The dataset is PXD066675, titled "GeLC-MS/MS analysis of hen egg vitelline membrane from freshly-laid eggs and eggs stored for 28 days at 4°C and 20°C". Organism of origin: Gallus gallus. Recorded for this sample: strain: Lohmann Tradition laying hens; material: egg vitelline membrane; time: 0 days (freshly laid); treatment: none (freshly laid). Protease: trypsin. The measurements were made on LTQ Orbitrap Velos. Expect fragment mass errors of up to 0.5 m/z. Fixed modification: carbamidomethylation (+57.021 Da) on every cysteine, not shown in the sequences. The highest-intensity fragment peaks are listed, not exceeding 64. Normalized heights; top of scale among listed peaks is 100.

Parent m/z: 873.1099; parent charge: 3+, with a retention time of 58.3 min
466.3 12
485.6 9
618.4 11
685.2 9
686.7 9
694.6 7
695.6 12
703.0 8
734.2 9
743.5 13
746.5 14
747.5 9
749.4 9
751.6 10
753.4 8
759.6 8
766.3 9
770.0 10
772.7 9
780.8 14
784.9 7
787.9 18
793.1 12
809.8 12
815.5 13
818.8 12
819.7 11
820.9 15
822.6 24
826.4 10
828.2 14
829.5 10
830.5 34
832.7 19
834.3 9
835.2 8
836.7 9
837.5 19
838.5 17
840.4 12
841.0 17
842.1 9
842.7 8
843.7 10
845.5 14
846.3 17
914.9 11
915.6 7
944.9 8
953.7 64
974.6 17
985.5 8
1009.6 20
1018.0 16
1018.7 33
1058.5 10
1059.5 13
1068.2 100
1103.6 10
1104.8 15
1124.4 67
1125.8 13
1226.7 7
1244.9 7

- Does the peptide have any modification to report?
  No, there is none to report.

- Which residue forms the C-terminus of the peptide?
  Arginine (R)

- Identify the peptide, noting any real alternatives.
  ELKIVEGECGLTGKEEVQAEVGSR, probability 99%

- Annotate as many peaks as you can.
  y21 2+ (1124.4), y18 2+ (953.7), y23 3+ (830.5), b15 2+ (822.6), y9 (974.6), y19 2+ (1018.0), y8 (845.5), y7 (746.5), y13 2+ (695.6), b4-H2O (466.3), y6 (618.4), b9 (1058.5), y10 (1103.6), y7 isotope (747.5), y23 2+ (1244.9)

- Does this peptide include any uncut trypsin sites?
  2, located after K3 and K14.

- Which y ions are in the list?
  y6, y7, y8, y9, y10, y13, y18, y19, y21 and y23.

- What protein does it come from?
  Polymeric immunoglobulin receptor (PIGR, A0A8V1ACV0), residues 363 to 386.

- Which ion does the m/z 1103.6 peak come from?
  At m/z 1103.6 the ion is y10, which denotes the last 10 residues (EEVQAEVGSR), charge 1+.